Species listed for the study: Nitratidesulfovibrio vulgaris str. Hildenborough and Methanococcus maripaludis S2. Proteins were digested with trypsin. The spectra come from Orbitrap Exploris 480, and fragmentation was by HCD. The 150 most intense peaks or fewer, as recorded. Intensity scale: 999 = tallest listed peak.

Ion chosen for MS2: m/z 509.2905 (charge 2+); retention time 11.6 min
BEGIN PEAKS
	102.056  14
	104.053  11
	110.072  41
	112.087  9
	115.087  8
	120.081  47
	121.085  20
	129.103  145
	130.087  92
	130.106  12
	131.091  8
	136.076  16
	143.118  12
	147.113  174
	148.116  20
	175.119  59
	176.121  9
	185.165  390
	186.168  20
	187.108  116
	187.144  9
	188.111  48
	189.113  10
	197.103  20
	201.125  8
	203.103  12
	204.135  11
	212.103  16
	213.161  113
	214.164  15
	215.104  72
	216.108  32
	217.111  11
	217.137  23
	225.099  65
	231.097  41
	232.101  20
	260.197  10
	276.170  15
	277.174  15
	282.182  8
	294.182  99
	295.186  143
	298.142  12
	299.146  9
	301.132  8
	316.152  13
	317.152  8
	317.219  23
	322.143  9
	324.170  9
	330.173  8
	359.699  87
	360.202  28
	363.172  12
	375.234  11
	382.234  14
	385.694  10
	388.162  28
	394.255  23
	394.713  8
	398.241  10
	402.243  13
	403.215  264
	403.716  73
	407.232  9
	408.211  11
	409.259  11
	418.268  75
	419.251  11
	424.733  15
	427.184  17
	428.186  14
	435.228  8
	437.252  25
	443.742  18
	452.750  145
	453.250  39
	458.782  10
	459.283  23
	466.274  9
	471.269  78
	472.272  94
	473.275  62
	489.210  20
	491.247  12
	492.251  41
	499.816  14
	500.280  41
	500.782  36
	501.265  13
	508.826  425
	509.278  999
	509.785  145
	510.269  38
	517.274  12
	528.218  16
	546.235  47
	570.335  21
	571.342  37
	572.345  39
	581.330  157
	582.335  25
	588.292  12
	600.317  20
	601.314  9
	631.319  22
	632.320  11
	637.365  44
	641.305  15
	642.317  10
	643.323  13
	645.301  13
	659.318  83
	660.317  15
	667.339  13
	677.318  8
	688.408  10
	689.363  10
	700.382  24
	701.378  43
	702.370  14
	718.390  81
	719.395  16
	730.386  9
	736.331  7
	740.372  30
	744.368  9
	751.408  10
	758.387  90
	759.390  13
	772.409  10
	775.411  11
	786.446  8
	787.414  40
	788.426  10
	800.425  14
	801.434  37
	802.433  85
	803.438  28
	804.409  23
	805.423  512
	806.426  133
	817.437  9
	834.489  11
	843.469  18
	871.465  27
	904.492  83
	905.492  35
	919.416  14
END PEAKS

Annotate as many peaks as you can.
mz,ion
147.113,y1
260.197,y2
317.219,y3
418.268,y4
581.330,y5
718.390,y6
359.699,y6(2+)
805.423,y7
403.215,y7(2+)
904.492,y8
452.750,y8(2+)
213.161,b2
437.252,b4
600.317,b5
758.387,b7
871.465,b8
129.103,y1-18
130.087,y1-17
201.125,y4-17(2+)
700.382,y6-18
787.414,y7-18
443.742,y8-18(2+)
282.182,b3-18
740.372,b7-18
185.165,a2
409.259,a4
730.386,a7
843.469,a8
187.108,internal VS
197.103,internal SH-28
225.099,internal SH
301.132,internal HY
322.143,internal YTG
324.170,internal VSH
388.162,internal SHY
435.228,internal YTGI
489.210,internal SHYT
110.072,immonium H
136.076,immonium Y
130.106,y1-18 13C
131.091,y1-17 13C
148.116,y1 13C
186.168,a2 13C
214.164,b2 13C
360.202,y6(2+) 13C
403.716,y7(2+) 13C
453.250,y8(2+) 13C
582.335,y5 13C
719.395,y6 13C
759.390,b7 13C
806.426,y7 13C
905.492,y8 13C

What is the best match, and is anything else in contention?
LVSHYTGIK
Confidence in the match: 0.99
Probable co-eluting peptide: DVTEVPAQR (2+, m/z 507.77): y1 175.119, b2 215.104, b3 316.152, y4 471.269, y5 570.335, y7 800.425